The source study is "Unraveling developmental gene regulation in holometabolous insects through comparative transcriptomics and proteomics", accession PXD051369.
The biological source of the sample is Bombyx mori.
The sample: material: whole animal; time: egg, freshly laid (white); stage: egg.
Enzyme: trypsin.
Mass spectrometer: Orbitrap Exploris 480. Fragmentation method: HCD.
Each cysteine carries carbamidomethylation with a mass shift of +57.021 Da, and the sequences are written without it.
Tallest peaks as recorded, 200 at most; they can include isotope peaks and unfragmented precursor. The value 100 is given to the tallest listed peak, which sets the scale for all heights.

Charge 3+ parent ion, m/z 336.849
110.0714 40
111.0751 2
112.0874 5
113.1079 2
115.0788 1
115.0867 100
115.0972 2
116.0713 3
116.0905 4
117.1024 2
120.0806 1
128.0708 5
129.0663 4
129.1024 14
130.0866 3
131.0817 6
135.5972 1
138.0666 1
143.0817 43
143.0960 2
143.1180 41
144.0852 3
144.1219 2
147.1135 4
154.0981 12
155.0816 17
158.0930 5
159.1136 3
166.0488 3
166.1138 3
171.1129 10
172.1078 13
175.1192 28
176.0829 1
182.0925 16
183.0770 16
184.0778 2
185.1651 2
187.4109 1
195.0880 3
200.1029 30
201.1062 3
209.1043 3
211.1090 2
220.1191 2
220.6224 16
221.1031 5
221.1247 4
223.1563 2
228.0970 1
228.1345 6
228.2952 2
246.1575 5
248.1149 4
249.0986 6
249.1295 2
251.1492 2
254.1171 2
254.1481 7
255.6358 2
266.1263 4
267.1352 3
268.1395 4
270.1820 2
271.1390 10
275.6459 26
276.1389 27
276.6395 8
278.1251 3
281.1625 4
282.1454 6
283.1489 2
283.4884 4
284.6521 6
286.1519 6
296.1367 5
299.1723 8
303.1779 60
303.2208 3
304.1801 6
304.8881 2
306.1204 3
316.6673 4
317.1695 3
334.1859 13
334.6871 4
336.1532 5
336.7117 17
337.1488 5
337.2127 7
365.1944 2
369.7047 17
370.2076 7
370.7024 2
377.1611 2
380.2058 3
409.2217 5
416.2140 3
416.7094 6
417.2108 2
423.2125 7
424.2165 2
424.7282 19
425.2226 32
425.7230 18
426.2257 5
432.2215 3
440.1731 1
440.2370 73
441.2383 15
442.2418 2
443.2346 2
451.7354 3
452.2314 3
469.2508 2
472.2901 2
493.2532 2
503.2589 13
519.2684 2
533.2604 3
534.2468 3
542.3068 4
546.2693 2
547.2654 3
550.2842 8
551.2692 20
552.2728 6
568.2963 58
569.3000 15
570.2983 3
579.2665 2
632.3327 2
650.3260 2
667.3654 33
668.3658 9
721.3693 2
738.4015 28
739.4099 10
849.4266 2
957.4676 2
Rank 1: AAQAVQHGAR (0.99)
PTMs: none
Theoretical neutral mass: 1007.5261 Da
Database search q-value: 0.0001
Neutral mass: 1007.525 Da
Order not shown by the fragments: none
Assigned peaks: a2 115.0867, y4 440.2370, y3 303.1779, y5 568.2963, b2 143.0817, internal AV-CO 143.1180, imm(H) 110.0714, y6 667.3654, y8-NH3++ 425.2226, internal AQ 200.1029, y1 175.1192, y7 738.4015, y5-NH3++ 276.1389, y5-NH3 551.2692, y8-NH3++ 13C 425.7230, y7++ 369.7047, y4++ 220.6224, y4 13C 441.2383, y5 13C 569.3000, internal AQ-CO 172.1078, y6++ 334.1859, y7 13C 739.4099, b3 271.1390, internal AV 171.1129, y6 13C 668.3658, y5-NH3++ 13C 276.6395, internal QAV 299.1723, internal AQAV 370.2076, y4-NH3 423.2125, y5++ 284.6521, y3 13C 304.1801, internal VQ 228.1345, y3-NH3 286.1519, y5-NH3 13C 552.2728, y2 246.1575, imm(R-NH3) 112.0874, y8-NH3++ 13C2 426.2257, y1-NH3 158.0930, a2 13C 116.0905, y4++ 13C 221.1247, y6++ 13C 334.6871, internal QH 266.1263, internal GA 129.0663, internal HG 195.0880, b2 13C 144.0852, internal AQ 13C 201.1062, y5 13C2 570.2983, internal VQH 365.1944, y8-NH3 849.4266, y4 13C2 442.2418, y7-NH3 721.3693, b3-NH3 254.1171, y4-NH3 13C 424.2165, y9++ 469.2508, internal AV-CO 13C 144.1219, imm(H) 13C 111.0751